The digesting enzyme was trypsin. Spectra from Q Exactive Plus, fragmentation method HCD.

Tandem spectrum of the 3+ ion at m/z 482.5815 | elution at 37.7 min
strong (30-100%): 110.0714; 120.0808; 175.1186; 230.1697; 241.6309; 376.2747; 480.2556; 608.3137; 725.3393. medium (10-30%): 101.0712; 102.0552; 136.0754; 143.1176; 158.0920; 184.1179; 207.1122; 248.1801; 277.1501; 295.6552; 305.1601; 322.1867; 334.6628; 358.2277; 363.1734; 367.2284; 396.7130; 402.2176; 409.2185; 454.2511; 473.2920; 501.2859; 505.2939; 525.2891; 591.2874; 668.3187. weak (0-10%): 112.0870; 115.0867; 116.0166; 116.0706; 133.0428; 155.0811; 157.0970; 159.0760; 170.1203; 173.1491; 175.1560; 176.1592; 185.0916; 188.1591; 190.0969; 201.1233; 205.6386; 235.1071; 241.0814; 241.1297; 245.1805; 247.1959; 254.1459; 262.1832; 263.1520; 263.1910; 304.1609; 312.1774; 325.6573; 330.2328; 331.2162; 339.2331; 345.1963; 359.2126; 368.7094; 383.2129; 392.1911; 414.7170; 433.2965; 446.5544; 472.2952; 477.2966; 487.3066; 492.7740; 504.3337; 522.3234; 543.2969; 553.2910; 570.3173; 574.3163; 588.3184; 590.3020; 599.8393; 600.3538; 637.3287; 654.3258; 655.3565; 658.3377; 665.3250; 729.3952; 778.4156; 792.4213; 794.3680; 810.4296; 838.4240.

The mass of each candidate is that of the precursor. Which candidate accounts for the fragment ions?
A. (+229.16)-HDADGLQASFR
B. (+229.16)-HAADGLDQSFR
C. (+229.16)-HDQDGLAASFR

A fits best. Looking at matched b and y ions, we get 16 for A, 5 for B and 9 for C.

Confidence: 99%
Fragment annotation:
101.0712 → Imm-Q
110.0714 → Imm-H
112.0870 → Imm-R-NH3
120.0808 → Imm-F
158.0920 → y1-NH3
159.0760 → internal AS
175.1186 → y1
184.1179 → b1++
207.1122 → internal SF-CO
230.1697 → tag ion
235.1071 → internal SF
241.6309 → b2++
277.1501 → b3++
295.6552 → y5-H2O++
305.1601 → y2-NH3
322.1867 → y2
325.6573 → b4-H2O++
334.6628 → b4++
339.2331 → a1
363.1734 → b5++
367.2284 → b1
392.1911 → y3-NH3
409.2185 → y3
480.2556 → y4
553.2910 → b3
590.3020 → y5-H2O
591.2874 → y5-NH3
608.3137 → y5
668.3187 → b4
725.3393 → b5
778.4156 → y7
810.4296 → a6
838.4240 → b6